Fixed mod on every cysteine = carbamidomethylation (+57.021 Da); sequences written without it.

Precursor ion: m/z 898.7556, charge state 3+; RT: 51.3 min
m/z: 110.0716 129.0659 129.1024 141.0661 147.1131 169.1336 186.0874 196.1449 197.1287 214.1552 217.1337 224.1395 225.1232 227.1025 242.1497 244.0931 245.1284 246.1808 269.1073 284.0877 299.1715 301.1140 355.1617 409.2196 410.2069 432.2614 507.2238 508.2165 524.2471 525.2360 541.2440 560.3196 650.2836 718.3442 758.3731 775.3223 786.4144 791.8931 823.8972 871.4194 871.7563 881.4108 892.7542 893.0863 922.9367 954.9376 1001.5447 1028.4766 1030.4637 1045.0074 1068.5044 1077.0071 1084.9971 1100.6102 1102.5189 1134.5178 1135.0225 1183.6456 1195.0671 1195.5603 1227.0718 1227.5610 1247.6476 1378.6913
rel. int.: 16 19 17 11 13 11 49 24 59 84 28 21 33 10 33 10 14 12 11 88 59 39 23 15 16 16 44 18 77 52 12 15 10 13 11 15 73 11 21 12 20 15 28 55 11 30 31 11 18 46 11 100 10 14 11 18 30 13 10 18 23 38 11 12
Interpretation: QLGQDPFFDMHMM(+15.99)VSKPEQWVK
Probability correct: 0.90
Competing matches: QLGQDPFFDMHM(+15.99)MVSKPEQWVK - 0.05
The doubt is over which residue is modified.
Modified residues: oxidation on M13
Formula: C121H180N30O34S3
Share of listed intensity explained: 75%
Bond coverage: 17 of 21
Identified fragments (best match):
m/z 1077.0071: y17++
m/z 214.1552: a2
m/z 524.2471: b5-H2O
m/z 786.4144: y6
m/z 299.1715: b3
m/z 893.0863: p-NH3+++
m/z 525.2360: b5-NH3
m/z 186.0874: int GQ
m/z 1045.0074: y17-CH4SO++
m/z 507.2238: int DPFF
m/z 301.1140: int GQD
m/z 225.1232: b2-NH3
m/z 242.1497: b2
m/z 1001.5447: y8
m/z 1135.0225: y18++ isotope
m/z 217.1337: int PF-CO
m/z 892.7542: p-H2O+++
m/z 355.1617: int PEQ
m/z 823.8972: y13++
m/z 224.1395: b2-H2O
m/z 1134.5178: y18++
m/z 1030.4637: b9-H2O
m/z 129.1024: y1-H2O
m/z 410.2069: b4-NH3
m/z 110.0716: immonium H
m/z 432.2614: y3
m/z 560.3196: y4
m/z 775.3223: int PFFDMH
m/z 881.4108: y14++
m/z 409.2196: b4-H2O
m/z 1100.6102: y9
m/z 245.1284: int PF
m/z 1183.6456: y10-CH4SO
m/z 147.1131: y1
m/z 1378.6913: y11
m/z 246.1808: y2
m/z 541.2440: int PEQW
m/z 758.3731: y12++
m/z 1028.4766: y16++
m/z 1247.6476: y10
m/z 1102.5189: y18-CH4SO++
m/z 269.1073: int MH
m/z 791.8931: y13-CH4SO++
m/z 244.0931: int QD
m/z 227.1025: int PE
m/z 650.2836: b11-NH3++

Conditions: Organism: Homo sapiens. The proteins underwent trypsin digestion. Frag. method: HCD.